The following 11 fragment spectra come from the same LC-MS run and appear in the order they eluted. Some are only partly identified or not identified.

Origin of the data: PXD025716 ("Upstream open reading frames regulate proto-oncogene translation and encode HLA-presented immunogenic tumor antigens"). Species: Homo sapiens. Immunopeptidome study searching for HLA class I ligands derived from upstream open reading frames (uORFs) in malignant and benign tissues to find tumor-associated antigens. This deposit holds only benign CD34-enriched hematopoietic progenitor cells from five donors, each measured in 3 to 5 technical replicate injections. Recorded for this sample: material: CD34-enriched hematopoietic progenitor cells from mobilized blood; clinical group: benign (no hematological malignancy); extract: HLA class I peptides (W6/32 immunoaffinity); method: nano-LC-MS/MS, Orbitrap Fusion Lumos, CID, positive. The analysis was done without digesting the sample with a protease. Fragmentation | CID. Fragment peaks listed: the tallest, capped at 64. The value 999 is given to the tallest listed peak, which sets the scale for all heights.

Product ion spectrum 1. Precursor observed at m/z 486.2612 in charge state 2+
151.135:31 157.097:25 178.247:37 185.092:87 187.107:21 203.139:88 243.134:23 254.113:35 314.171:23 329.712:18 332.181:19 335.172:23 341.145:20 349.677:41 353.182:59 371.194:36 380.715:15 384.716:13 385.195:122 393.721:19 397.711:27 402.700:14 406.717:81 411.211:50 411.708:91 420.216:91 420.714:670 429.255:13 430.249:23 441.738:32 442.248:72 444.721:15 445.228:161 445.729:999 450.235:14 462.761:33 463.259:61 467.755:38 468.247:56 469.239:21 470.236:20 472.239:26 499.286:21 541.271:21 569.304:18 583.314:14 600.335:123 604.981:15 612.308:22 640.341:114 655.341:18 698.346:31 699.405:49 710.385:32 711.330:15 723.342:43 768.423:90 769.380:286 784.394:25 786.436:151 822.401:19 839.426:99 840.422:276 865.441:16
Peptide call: APRSEVEAL
Confidence in the match: 80%
Assignments: 203.14 = y2, 314.17 = y3-H2O, 332.18 = y3, 385.20 = b7²⁺, 411.71 = b8-H2O²⁺, 420.71 = b8²⁺, 441.74 = y8-H2O²⁺, 470.24 = internal PRSE, 541.27 = b5, 569.30 = internal PRSEV, 640.34 = b6, 698.35 = internal PRSEVE, 769.38 = b7, 840.42 = b8
Another precursor seems to contribute: SPSVKPNEL/2 at m/z 485.76, with 185.09 = b2, 371.19 = b4, 472.24 = y4, 499.29 = b5, 600.34 = y5, 699.41 = y6, 710.39 = b7, 786.44 = y7, 839.43 = b8

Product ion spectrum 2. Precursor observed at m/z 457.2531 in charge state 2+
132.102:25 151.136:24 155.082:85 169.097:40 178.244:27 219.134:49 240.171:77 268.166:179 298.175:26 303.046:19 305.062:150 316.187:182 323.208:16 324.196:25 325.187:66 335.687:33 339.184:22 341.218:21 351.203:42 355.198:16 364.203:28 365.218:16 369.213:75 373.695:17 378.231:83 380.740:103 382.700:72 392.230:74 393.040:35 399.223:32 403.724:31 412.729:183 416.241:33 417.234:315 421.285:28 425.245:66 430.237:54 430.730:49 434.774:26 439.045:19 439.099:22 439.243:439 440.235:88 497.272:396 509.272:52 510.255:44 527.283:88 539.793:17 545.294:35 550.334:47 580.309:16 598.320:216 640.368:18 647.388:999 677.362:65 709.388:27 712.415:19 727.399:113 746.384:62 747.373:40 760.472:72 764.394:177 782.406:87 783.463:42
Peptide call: APSIQTPSL
Confidence in the match: 95%
Matched intensity: 36%
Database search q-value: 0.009
Assignments: 132.10 = y1, 169.10 = b2, 219.13 = y2, 298.18 = y3-H2O, 316.19 = y3, 341.22 = a4, 351.20 = b4-H2O, 369.21 = b4, 399.22 = y4-H2O, 417.23 = y4, 497.27 = b5, 527.28 = y5-H2O, 545.29 = y5, 580.31 = b6-H2O, 598.32 = b6, 640.37 = y6-H2O, 677.36 = b7-H2O, 727.40 = y7-H2O, 764.39 = b8-H2O, 782.41 = b8
Another precursor seems to contribute: GPLPPHLAL/2 at m/z 457.78, with 155.08 = b2, 268.17 = b3, 365.22 = b4, 550.33 = y5, 647.39 = y6, 712.42 = b7, 760.47 = y7

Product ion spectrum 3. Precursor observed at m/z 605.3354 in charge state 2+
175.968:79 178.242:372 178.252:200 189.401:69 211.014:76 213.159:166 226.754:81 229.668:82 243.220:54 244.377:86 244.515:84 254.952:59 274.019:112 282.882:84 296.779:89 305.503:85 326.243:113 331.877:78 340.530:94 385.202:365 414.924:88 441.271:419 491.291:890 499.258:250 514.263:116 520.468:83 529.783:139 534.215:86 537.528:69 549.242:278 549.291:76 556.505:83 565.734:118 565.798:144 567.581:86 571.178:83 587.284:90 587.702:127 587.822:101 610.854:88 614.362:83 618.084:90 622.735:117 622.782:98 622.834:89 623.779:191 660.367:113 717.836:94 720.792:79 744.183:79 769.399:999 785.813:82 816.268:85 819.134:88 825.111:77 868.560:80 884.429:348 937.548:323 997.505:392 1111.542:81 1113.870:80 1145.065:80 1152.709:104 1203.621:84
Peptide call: no reliable match

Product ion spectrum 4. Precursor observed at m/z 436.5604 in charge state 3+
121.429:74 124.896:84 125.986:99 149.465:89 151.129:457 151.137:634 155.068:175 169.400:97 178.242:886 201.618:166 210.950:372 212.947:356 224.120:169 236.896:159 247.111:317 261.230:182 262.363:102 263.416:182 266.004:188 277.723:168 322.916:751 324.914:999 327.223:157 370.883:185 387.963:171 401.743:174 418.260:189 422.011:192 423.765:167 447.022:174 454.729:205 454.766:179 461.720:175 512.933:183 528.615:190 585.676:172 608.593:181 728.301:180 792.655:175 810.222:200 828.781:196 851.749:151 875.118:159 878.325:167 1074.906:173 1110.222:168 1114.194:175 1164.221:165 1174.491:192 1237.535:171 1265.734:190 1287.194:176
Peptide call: none found

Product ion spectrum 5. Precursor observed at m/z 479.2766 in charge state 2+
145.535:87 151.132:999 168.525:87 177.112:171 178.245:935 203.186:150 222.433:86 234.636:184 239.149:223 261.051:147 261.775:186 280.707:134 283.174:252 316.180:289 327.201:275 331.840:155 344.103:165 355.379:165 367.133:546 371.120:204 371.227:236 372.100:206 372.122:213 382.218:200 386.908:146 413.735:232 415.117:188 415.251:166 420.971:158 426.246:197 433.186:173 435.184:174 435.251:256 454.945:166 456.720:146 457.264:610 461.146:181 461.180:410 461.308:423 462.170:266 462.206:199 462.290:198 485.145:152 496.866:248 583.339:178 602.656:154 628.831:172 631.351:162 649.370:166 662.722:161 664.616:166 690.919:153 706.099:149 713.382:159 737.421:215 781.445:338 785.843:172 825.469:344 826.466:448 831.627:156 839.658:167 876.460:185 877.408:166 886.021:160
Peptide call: unknown

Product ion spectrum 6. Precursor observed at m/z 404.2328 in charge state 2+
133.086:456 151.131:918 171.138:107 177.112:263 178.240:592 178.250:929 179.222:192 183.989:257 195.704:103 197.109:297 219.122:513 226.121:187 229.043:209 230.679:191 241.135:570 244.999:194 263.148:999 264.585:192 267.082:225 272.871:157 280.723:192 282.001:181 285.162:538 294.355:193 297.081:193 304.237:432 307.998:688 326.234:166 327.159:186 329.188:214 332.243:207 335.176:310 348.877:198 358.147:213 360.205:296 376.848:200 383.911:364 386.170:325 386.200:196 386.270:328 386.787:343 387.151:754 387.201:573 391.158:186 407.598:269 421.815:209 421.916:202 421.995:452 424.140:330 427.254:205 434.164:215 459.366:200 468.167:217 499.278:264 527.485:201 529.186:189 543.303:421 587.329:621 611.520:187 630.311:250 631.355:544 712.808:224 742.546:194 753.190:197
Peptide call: no peptide assigned

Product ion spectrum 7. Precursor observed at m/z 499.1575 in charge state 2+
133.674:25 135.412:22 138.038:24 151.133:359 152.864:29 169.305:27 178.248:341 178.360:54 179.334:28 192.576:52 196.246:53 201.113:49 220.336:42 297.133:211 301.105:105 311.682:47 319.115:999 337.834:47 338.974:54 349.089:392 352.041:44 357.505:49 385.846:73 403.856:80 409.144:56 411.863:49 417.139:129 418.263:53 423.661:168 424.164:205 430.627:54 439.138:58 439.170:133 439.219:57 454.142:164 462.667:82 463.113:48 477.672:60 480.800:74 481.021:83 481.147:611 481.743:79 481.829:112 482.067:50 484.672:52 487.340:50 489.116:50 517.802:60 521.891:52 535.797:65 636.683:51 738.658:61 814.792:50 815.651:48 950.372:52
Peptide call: none found

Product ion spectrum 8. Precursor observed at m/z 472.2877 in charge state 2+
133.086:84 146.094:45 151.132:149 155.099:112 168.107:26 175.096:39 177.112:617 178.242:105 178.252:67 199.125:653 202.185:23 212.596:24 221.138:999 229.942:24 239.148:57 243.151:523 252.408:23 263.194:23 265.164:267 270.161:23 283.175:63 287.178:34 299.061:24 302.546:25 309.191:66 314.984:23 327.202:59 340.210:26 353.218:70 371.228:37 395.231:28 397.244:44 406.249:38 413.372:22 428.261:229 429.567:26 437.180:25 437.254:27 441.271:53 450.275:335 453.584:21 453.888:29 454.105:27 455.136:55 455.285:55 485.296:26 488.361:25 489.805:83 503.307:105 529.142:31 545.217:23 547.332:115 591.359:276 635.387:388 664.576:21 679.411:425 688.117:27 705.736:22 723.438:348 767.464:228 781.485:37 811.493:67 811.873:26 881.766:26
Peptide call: no confident match

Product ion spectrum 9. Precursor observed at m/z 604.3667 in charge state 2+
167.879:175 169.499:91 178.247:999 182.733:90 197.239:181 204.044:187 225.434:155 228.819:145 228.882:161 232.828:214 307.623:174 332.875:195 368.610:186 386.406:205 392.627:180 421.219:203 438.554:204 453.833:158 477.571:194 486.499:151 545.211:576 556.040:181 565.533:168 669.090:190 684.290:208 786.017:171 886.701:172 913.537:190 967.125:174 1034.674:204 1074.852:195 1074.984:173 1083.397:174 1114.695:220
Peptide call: unknown

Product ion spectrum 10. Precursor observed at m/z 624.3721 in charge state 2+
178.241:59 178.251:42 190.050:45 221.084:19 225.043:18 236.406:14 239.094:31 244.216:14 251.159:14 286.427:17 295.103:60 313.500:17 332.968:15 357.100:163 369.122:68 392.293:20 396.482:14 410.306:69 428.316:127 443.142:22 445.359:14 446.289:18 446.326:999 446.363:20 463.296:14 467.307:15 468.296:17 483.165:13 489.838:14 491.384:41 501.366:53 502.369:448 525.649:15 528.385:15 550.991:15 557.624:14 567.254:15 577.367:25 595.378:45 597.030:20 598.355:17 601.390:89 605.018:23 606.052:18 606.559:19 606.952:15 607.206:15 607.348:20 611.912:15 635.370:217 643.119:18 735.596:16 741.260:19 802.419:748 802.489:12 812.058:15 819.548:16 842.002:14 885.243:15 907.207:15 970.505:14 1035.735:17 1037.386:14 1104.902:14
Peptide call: none found

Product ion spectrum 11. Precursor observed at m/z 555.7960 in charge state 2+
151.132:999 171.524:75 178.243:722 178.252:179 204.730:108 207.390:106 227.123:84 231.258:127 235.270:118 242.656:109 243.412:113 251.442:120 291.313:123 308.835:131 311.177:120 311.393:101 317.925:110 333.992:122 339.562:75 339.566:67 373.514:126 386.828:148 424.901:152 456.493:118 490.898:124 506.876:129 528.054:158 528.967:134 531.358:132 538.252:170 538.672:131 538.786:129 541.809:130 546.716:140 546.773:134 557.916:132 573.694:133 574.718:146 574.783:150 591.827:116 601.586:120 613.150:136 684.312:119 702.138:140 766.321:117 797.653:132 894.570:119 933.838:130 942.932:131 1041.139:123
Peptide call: unidentified